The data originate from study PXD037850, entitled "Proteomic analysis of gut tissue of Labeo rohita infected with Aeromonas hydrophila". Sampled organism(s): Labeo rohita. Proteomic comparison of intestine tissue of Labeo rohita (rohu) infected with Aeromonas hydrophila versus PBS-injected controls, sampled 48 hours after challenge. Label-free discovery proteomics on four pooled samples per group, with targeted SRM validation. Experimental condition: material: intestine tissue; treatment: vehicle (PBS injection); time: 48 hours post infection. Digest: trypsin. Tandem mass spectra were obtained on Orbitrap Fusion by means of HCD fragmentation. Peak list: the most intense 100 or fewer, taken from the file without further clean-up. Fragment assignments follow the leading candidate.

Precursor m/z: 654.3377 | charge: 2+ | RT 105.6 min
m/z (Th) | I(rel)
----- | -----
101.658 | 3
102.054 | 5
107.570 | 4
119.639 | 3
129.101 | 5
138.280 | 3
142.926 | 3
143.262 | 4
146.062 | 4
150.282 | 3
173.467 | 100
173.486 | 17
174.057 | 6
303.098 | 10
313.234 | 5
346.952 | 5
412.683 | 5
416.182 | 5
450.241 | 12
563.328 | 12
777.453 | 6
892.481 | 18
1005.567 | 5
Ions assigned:
mz,ion
102.054,E immonium
146.062,a1
174.057,b1
303.098,b2
416.182,b3
450.241,y4
563.328,y5
777.453,y7
892.481,y8
1005.567,y9
Candidate: (ac)-MEIDTLLGAFR (prob. 99%)
Modifications: acetylation on the N-terminus
Mass error: +1.3 ppm
Matched intensity: 34%
Backbone bonds with an ion: 6 of 10
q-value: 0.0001
Species: Labeo rohita
Precursor neutral mass: 1306.661 Da
Order taken from the database: T5-L6, G8-R11